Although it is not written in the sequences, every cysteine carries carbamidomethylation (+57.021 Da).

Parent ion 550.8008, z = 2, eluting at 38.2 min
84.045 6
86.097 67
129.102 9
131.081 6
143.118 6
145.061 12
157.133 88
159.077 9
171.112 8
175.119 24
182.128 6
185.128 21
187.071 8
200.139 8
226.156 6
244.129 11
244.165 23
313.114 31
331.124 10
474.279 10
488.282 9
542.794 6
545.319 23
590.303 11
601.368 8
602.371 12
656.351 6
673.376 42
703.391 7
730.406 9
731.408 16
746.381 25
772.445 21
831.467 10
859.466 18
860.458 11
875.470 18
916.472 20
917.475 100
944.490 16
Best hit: AIGEEIELAR, 0.99
Mods: none | Calculated mass: 1099.5873 Da | Mass error: -0.3 ppm | Backbone bonds with an ion: 5 of 9
Peak assignments: 84.045 = imm. E-H2O, 86.097 = imm. L/I, 157.133 = a2, 175.119 = y1, 185.128 = b2, 488.282 = y4, 601.368 = y5, 730.406 = y6, 916.472 = y8

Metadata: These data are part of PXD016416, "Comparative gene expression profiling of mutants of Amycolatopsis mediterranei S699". Organism(s): Amycolatopsis mediterranei S699. Conditions of this sample: material: cells. Digestion protease: trypsin. These spectra were measured on Q Exactive.